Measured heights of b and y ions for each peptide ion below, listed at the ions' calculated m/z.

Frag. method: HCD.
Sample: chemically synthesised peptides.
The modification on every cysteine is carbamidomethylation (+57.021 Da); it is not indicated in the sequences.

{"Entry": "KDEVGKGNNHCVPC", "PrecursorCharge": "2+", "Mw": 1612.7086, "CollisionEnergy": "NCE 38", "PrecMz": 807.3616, "data": [[179.048, 340, "y1"], [244.129, 66, "b2"], [276.101, 999, "y2"], [373.172, 47, "b3"], [375.170, 31, "y3"], [472.240, 36, "b4"], [529.262, 15, "b5"], [540.265, 65, "b10 2+"], [620.280, 50, "b11 2+"], [657.357, 27, "b6"], [669.815, 12, "b12 2+"], [672.259, 7, "y5"], [714.378, 6, "b7"], [828.421, 10, "b8"], [942.464, 21, "b9"], [1079.523, 28, "b10"], [1142.483, 8, "y10"], [1239.553, 39, "b11"], [1338.622, 34, "b12"]]}

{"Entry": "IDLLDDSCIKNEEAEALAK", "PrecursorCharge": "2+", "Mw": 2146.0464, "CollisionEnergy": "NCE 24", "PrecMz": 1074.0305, "data": [[147.113, 128, "y1"], [218.150, 468, "y2"], [229.118, 103, "b2"], [331.234, 271, "y3"], [342.202, 447, "b3"], [402.271, 405, "y4"], [455.286, 116, "b4"], [531.314, 136, "y5"], [570.313, 135, "b5"], [602.351, 182, "y6"], [685.340, 245, "b6"], [688.348, 26, "y12 2+"], [731.393, 109, "y7"], [731.864, 282, "y13 2+"], [772.372, 78, "b7"], [773.359, 84, "b13 2+"], [789.377, 369, "y14 2+"], [808.877, 78, "b14 2+"], [846.891, 206, "y15 2+"], [860.436, 64, "y8"], [873.399, 214, "b15 2+"], [903.433, 212, "y16 2+"], [908.917, 481, "b16 2+"], [932.403, 141, "b8"], [959.975, 999, "y17 2+"], [965.459, 135, "b17 2+"], [974.479, 359, "y9"], [1000.978, 95, "b18 2+"], [1017.488, 109, "y18 2+"], [1045.487, 218, "b9"], [1102.574, 345, "y10"], [1173.582, 62, "b10"], [1215.658, 120, "y11"], [1287.625, 75, "b11"], [1375.689, 103, "y12"], [1416.667, 69, "b12"], [1462.721, 217, "y13"], [1545.710, 80, "b13"], [1577.748, 105, "y14"], [1616.747, 38, "b14"], [1692.775, 124, "y15"], [1745.790, 85, "b15"], [1805.859, 23, "y16"], [1816.827, 85, "b16"], [1929.911, 64, "b17"]]}

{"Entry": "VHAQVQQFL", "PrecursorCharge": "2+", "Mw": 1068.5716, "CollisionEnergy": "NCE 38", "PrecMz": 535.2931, "data": [[132.102, 352, "y1"], [237.135, 533, "b2"], [268.153, 90, "b5 2+"], [279.170, 301, "y2"], [308.172, 410, "b3"], [332.182, 84, "b6 2+"], [436.230, 999, "b4"], [535.287, 755, "y4"], [535.299, 755, "b5"], [663.357, 452, "b6"], [791.416, 231, "b7"]]}

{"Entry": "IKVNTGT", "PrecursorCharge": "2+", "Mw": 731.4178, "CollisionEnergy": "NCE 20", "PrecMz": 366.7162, "data": [[120.066, 999, "y1"], [177.087, 288, "y2"], [242.186, 774, "b2"], [278.135, 166, "y3"], [307.187, 176, "b6 2+"], [341.255, 160, "b3"], [491.246, 447, "y5"], [556.345, 220, "b5"], [613.367, 428, "b6"]]}

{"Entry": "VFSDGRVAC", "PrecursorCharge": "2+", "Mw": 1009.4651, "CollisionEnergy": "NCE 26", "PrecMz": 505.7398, "data": [[179.048, 69, "y1"], [247.144, 215, "b2"], [334.176, 29, "b3"], [382.671, 23, "y7 2+"], [456.206, 68, "y8 2+"], [505.255, 32, "y4"], [562.277, 123, "y5"], [677.304, 141, "y6"], [764.336, 999, "y7"], [832.431, 47, "b8"], [911.404, 156, "y8"]]}

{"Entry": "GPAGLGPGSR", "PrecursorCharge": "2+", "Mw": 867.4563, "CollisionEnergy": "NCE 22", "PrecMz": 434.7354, "data": [[155.081, 264, "b2"], [175.119, 14, "y1"], [226.119, 251, "b3"], [237.127, 2, "y5 2+"], [262.151, 8, "y2"], [283.140, 127, "b4"], [293.669, 7, "y6 2+"], [319.172, 12, "y3"], [322.180, 5, "y7 2+"], [357.698, 30, "y8 2+"], [396.224, 419, "b5"], [406.225, 188, "y9 2+"], [416.225, 293, "y4"], [453.246, 118, "b6"], [473.247, 999, "y5"], [586.331, 187, "y6"], [607.320, 4, "b8"], [643.352, 462, "y7"], [694.352, 4, "b9"], [714.389, 336, "y8"]]}